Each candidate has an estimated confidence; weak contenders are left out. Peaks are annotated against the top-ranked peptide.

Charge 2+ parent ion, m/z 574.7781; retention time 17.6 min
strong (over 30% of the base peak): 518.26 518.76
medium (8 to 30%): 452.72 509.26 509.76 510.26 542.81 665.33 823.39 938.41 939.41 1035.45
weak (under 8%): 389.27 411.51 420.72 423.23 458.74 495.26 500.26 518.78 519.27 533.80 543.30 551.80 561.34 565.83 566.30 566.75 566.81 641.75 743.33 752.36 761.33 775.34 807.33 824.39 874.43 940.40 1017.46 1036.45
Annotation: y3 = 389.27 | y4-H2O = 500.26 | b9++ or y9-H2O++ = 509.26 | y4 = 518.26 | precursor-H2O++ = 565.83 | y5 = 665.33 | y6 = 752.36 | y7 = 823.39 | y7 M+1 = 824.39 | y8 = 938.41 | y8 M+1 = 939.41 | y9 = 1035.45 | y9 M+1 = 1036.45
Possible identities:
  LPDASM[+15.9949]EKEL - 0.99
Modified residues: oxidation on M6 | Precursor error: -1.3 ppm | Intensity explained: 52% | Source protein: Interphotoreceptor matrix proteoglycan 2 (IMPG2, Q9BZV3) | Residues: 586-595 | Order taken from the database: K8-L10

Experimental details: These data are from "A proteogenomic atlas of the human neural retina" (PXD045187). The sample material stems from Homo sapiens. Retina homogenised, reduced/alkylated, in-solution digestion with trypsin, chymotrypsin or LysC+AspN; Evosep One C18 (30 samples/day), timsTOF Pro 2, positive mode dda-PASEF. The sample: material: neural retina; clinical group: healthy (no visual impairment). The proteins had been digested by chymotrypsin. The instrument used was timsTOF Pro 2. The fragment scans are low resolution (about ±0.5 m/z).